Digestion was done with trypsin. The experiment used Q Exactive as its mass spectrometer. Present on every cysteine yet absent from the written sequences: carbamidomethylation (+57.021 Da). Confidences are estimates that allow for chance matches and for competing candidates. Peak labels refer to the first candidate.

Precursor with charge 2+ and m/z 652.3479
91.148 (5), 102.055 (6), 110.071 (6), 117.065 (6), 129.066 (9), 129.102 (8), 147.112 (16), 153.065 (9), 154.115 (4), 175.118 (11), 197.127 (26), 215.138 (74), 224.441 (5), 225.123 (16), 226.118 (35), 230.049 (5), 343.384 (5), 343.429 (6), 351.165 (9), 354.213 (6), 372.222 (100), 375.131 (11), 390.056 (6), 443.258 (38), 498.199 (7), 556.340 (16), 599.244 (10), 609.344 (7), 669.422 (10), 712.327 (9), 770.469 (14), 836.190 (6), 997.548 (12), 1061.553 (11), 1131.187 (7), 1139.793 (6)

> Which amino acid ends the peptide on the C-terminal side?
Lysine, written K.

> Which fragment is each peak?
[(147.112, "y1"), (372.222, "y3"), (443.258, "y4"), (556.340, "y5"), (669.422, "y6"), (770.469, "y7"), (1061.553, "y10"), (129.102, "y1-H2O"), (354.213, "y3-H2O"), (225.123, "b2-H2O"), (102.055, "a1"), (215.138, "a2"), (226.118, "int. PQ")]

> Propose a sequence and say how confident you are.
EIGSM[Oxidation]TILAPQK - 0.99

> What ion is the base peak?
Peak m/z 372.222 -> y3: the last 3 residues (PQK), charge 1+.

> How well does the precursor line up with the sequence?
The computed m/z is 652.3499; the error is therefore -3.1 ppm.

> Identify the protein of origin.
Probable cytosol aminopeptidase (pepA, A0A0K2G6Y2), residues 155 to 166.

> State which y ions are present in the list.
y1, y3, y4, y5, y6, y7 and y10.